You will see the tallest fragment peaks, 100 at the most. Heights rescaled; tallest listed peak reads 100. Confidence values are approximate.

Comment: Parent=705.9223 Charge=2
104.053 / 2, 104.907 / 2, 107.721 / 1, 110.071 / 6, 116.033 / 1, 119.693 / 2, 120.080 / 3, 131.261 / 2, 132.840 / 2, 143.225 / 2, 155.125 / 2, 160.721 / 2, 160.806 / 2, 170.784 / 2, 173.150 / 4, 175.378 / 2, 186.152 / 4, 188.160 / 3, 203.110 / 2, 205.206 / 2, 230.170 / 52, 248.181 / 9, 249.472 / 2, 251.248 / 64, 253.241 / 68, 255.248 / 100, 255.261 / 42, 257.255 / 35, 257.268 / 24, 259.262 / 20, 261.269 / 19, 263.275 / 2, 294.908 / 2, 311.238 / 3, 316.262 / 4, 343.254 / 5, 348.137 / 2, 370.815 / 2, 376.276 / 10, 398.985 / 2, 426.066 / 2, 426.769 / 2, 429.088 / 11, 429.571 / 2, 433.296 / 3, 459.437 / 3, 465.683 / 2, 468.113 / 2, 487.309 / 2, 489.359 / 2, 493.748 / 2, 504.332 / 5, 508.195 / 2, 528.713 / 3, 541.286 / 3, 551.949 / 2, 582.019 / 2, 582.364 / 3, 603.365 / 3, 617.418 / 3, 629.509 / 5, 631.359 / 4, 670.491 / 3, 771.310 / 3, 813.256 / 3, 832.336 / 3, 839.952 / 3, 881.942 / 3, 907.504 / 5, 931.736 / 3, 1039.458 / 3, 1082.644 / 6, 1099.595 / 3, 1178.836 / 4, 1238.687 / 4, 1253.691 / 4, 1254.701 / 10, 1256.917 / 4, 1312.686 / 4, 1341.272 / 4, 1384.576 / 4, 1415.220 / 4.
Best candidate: [TMT6plex]-LGSGSYLAGK[TMT6plex], good, 90%
Precursor mass error: +1.2 ppm | Bonds covered: 7 of 9 | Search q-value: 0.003 | Species: Cyprinodon variegatus | Residues whose order the peaks leave open: G2-S3, G4-S5
Peak identities: y1 376.28, y2 433.30, y3 504.33, y4 617.42, b1 343.25, b3 487.31, b5 631.36, b7 907.50, a5 603.37, intact tag 230.17

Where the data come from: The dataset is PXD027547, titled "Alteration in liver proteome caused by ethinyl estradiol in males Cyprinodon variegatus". Species: Cyprinodon variegatus. Sample details: run type: fraction series; material: liver; sex: male; TMT mix: 5 ethinyl estradiol 100 ng/L pools and 5 solvent control (DMSO) pools; time: 7 days exposure. Digestion: trypsin. Instrument for these spectra: LTQ Orbitrap Elite.